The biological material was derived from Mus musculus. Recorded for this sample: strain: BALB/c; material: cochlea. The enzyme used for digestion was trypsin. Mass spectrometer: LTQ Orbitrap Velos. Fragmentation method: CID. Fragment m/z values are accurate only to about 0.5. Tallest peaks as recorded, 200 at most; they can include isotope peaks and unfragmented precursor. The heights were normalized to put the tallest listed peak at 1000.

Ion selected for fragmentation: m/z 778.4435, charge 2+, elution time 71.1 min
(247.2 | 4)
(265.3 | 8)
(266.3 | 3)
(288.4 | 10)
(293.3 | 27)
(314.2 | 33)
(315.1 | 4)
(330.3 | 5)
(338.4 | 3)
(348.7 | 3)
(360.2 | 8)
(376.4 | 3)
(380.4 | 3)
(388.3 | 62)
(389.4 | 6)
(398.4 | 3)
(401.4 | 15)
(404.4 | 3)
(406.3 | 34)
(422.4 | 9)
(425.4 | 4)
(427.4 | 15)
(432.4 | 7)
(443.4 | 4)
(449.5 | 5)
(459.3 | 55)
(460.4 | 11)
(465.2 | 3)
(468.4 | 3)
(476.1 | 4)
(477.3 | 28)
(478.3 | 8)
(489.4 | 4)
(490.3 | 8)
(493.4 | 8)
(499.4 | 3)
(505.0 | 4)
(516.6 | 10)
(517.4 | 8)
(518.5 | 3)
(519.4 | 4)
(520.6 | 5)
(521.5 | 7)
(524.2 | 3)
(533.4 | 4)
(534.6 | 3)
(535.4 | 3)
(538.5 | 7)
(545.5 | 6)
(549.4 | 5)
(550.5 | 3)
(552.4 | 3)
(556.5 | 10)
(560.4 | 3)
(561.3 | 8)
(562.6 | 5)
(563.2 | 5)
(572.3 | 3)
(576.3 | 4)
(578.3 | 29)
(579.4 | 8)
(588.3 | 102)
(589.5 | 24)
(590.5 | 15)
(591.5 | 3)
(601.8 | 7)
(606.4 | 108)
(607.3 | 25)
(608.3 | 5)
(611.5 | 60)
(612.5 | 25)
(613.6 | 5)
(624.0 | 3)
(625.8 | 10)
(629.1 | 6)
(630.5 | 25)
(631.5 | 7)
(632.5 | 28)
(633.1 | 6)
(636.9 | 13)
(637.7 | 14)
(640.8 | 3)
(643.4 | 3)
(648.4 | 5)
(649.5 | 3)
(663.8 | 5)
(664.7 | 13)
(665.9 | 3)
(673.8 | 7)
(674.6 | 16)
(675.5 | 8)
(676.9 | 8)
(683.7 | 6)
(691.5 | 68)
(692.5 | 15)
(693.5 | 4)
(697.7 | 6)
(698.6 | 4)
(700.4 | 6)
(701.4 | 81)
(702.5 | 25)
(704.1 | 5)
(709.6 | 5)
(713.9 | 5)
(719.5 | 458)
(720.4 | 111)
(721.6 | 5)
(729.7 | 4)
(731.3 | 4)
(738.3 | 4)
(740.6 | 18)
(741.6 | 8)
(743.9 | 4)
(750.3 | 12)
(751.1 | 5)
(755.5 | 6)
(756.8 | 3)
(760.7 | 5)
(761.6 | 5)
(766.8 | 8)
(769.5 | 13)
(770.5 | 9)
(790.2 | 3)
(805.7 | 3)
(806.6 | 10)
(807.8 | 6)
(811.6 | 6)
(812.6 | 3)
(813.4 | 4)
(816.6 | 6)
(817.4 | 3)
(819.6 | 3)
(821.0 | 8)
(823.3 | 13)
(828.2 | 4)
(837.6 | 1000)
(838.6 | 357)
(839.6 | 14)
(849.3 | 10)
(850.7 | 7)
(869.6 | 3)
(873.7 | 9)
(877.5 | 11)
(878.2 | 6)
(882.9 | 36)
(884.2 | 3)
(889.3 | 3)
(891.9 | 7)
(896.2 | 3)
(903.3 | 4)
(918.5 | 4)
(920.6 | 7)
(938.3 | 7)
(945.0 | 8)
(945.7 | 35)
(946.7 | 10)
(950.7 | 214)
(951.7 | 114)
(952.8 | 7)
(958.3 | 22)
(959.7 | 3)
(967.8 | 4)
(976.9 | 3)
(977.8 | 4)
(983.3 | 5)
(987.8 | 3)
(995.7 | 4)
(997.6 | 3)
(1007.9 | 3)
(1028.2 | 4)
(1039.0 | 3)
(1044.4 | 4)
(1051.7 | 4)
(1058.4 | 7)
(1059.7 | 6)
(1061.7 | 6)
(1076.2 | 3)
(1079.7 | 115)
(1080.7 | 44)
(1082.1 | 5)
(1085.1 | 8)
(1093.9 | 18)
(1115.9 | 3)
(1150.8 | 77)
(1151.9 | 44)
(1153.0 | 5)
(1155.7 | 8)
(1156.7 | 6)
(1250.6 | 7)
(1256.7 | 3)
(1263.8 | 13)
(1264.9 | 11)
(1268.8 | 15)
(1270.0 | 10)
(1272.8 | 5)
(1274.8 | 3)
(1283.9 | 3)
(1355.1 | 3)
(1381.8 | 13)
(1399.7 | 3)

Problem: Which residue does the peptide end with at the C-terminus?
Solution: R (arginine).

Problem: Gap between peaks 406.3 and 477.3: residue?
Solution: Gap of 71.0 observed, consistent with residue mass 71.0 for alanine (A).

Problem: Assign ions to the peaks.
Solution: 293.3 (b(2)); 388.3 (b(3)-H2O); 389.4 (b(3)-H2O 13C); 406.3 (b(3)); 459.3 (b(4)-H2O); 460.4 (b(4)-H2O 13C); 477.3 (b(4)); 478.3 (b(4) 13C); 578.3 (a(5)); 588.3 (b(5)-H2O); 589.5 (b(5)-H2O 13C); 606.4 (b(5)); 607.3 (b(5) 13C); 611.5 (y(5)); 612.5 (y(5) 13C); 632.5 (y(11)²⁺); 691.5 (a(6)); 701.4 (b(6)-H2O); 702.5 (b(6)-H2O 13C); 719.5 (b(6)); 720.4 (b(6) 13C); 837.6 (y(7)); 838.6 (y(7) 13C); 945.7 (b(8)); 946.7 (b(8) 13C); 950.7 (y(8)); 951.7 (y(8) 13C); 1079.7 (y(9)); 1080.7 (y(9) 13C); 1150.8 (y(10)); 1151.9 (y(10) 13C)

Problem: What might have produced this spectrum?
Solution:
  EYLAELPEPLLLR (99%)